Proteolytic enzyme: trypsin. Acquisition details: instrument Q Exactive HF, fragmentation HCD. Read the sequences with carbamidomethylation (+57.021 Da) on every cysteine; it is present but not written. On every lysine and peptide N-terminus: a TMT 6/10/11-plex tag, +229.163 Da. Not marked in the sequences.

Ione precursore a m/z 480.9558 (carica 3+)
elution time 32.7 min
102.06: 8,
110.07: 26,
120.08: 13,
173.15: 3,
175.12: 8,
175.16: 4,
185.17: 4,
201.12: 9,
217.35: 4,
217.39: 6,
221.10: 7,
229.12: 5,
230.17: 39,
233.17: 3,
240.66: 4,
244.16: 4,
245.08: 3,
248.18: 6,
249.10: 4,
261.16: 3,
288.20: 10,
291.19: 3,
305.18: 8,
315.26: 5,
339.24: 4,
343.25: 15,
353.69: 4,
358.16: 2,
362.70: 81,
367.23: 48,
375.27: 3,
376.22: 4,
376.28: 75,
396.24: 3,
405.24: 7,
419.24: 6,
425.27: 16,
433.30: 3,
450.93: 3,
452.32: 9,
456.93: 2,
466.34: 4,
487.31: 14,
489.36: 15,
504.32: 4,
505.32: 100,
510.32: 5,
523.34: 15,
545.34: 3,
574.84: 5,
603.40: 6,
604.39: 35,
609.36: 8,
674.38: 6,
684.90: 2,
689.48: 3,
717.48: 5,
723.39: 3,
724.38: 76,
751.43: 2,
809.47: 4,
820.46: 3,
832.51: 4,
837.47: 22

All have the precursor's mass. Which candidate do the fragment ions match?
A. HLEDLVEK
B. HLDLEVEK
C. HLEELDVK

Choice A (HLEDLVEK).

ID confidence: secure
Explained peaks:
mz,ion
376.28,y1
505.32,y2
604.39,y3
717.48,y4
832.51,y5
367.23,b1
240.66,b2²⁺
609.36,b3
305.18,b3²⁺
724.38,b4
362.70,b4²⁺
837.47,b5
419.24,b5²⁺
487.31,y2-H2O
244.16,y2-H2O²⁺
353.69,b4-H2O²⁺
339.24,a1
452.32,a2
809.47,a5
201.12,int(DL-CO)
229.12,int(DL)
245.08,int(ED)
358.16,int(LED)
102.06,E immonium
110.07,H immonium
230.17,intact tag